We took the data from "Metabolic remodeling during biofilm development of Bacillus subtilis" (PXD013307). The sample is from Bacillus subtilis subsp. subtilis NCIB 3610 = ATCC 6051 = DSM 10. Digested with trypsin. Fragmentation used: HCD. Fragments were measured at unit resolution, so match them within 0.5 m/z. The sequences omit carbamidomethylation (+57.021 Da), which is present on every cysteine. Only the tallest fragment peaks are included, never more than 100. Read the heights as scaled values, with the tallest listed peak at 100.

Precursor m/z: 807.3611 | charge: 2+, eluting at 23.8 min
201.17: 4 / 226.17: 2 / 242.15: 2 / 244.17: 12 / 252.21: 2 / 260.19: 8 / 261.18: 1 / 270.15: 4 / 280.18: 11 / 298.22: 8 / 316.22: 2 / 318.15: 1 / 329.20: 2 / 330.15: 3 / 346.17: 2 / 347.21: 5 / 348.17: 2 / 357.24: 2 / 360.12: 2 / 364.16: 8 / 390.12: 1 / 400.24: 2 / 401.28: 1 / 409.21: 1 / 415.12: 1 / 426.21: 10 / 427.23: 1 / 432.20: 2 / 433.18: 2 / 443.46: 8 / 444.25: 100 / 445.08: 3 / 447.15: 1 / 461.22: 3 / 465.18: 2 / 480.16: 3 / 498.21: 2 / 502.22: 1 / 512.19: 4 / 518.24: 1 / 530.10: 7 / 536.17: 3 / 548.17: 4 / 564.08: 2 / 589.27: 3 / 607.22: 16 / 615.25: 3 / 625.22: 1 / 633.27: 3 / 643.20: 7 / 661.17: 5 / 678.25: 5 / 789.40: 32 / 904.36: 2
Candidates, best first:
1. GEYM[Oxidation]NVGGAVNEETK (confidence 0.60)
Observed mass: 1612.708 Da
Assigned peaks:
y3-17	360.12
y9	904.36